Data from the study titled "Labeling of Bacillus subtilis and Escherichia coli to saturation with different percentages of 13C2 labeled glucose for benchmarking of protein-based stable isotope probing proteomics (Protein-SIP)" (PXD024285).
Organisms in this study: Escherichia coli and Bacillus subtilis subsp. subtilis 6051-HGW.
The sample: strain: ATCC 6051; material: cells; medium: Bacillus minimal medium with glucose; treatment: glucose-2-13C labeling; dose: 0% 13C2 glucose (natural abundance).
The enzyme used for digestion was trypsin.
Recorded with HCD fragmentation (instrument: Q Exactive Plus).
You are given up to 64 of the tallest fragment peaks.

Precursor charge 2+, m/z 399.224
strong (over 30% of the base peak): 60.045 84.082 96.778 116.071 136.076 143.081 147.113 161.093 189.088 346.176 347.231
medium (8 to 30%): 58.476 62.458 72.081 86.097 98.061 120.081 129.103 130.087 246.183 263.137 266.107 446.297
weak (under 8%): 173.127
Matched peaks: y1 at 147.113, y2 at 246.183, y3 at 347.231, y4 at 446.297, b2 at 189.088, y1-H2O at 129.103, y1-NH3 at 130.087, a1 at 60.045, a2 at 161.093, internal-YV at 263.137, V immonium at 72.081, K-NH3 immonium at 84.082, Y immonium at 136.076
Proposed sequence: STYVTVK
P(correct): 99%
Other contenders: none close
Chemical formula: C36H60N8O12
Calculated mass: 796.4331 Da
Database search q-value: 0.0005